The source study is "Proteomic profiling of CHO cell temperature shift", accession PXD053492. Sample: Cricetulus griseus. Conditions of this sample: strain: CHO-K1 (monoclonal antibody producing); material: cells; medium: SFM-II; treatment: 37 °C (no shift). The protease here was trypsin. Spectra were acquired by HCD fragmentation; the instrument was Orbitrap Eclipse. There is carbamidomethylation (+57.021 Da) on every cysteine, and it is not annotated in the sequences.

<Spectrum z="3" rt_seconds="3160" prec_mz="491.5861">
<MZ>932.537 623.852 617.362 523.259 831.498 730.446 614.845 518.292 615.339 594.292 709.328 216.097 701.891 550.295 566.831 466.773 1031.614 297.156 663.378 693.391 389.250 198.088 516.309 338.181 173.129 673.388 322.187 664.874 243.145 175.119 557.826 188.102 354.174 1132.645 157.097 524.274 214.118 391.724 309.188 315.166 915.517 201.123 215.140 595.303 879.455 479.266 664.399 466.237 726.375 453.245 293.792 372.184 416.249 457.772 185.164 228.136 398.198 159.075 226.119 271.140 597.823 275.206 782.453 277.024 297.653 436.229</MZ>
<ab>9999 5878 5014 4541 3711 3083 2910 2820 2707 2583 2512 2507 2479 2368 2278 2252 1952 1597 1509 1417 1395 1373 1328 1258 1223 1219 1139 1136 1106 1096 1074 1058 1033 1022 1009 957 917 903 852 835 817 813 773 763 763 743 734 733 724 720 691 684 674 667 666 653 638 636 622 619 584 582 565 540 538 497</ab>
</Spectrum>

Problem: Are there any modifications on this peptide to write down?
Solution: None to report.

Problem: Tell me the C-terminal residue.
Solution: That is arginine (R).

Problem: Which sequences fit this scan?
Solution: IAHVELTDAGQYR
ID confidence: 0.99

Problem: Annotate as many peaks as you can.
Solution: 175.119 is y1 | 338.181 is y2 | 466.237 is y3 | 523.259 is y4 | 594.292 is y5 | 297.653 is y5++ | 709.328 is y6 | 322.187 is b3 | 550.295 is b5 | 663.378 is b6 | 879.455 is b8
Likely interfering peptide: AGVNTVTTLVENKK/3 at m/z 491.95, with 275.206 is y2 | 389.250 is y3 | 518.292 is y4 | 617.362 is y5 | 730.446 is y6 | 932.537 is y8 | 1132.645 is y10